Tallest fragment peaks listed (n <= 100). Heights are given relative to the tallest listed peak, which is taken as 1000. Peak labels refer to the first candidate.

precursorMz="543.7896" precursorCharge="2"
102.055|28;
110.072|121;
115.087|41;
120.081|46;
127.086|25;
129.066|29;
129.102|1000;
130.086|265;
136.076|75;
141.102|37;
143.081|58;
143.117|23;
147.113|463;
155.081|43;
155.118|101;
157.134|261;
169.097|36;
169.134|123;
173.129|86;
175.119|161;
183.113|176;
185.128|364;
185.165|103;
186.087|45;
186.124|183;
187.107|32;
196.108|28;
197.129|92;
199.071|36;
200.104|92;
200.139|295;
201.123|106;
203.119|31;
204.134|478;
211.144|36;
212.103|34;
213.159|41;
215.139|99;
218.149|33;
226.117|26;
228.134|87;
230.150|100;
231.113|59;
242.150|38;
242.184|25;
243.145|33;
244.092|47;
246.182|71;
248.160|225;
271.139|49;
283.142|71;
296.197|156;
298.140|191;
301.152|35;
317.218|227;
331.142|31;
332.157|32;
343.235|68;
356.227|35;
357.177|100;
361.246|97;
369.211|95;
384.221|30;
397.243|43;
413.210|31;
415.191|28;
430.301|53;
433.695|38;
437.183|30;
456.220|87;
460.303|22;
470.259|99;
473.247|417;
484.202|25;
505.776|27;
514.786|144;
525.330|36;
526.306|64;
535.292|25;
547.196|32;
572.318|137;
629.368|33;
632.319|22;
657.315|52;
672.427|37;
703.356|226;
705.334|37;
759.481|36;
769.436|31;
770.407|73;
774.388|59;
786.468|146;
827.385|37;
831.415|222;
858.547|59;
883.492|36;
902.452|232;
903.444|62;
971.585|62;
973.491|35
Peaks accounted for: {"y1 +R": 175.119, "y4 +PNS": 473.247, "y5 +V": 572.318, "y6 +M": 703.356, "y7 +A": 774.388, "y8 +G": 831.415, "y9 +A": 902.452, "y10 +A": 973.491, "b2 +LA": 185.128, "b5 +AGA": 384.221, "y4-NH3": 456.220, "a2": 157.134, "a5": 356.227, "int(AAG)": 200.104, "int(AAGA)": 271.139, "int(AGAM)": 331.142}
Suggested sequence: LAAGAMVPNSR (confident)
Modified residues: none; Elemental formula: C45H79N15O14S; Error: -0.5 ppm; Share of listed intensity explained: 24%; Organism: Bacillus subtilis; Neutral mass: 1085.565 Da; Termini: one end was not made by the enzyme; Order not shown by the fragments: P8-S10

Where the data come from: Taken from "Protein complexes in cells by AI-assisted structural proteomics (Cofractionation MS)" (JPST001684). Organism of origin: Bacillus subtilis subsp. subtilis str. 168. Sample details: strain: 168. The protein sample was treated with trypsin for digestion. The instrument was Q Exactive.